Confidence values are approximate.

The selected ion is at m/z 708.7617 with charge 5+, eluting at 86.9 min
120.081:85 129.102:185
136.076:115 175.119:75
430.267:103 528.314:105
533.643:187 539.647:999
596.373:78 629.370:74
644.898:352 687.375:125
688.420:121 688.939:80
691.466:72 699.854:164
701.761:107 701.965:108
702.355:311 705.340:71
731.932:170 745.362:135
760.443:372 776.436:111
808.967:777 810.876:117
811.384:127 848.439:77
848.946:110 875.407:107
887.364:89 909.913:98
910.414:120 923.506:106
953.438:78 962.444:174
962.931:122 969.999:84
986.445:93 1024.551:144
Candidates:
* KNEEAADEVFKDIMESSPGSSPPNLTPKPLRR, probability 0.90
PTMs: none
Elemental formula: C152H247N43O52S
Calculated mass: 3538.7726 Da
Mass error: -0.1 ppm
Intensity explained: 63%
Protein match: Tyrosine-protein kinase ABL1 (ABL1, P00519)
Taxon: Homo sapiens
Measured neutral mass: 3538.772 Da
Fragment matches: immonium F = 120.081, y1+ = 175.119, y11+++ = 430.267, y15+++ = 539.647, y10++ = 596.373, y11++ = 644.898, y12++ = 688.420, y13++ = 731.932, b13++ = 745.362, y14++ = 760.443, y15++ = 808.967, b14++ = 810.876, b14++ isotope = 811.384, b15++ = 875.407, b8+ = 887.364, b16-H2O++ = 909.913, b16-NH3++ = 910.414, b17-H2O++ = 953.438, b17++ = 962.444, b9+ = 986.445

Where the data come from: The sample derives from Homo sapiens. Conditions of this sample: material: cultured breast cancer cells. Digestion enzyme: trypsin. How were the ions fragmented? By HCD.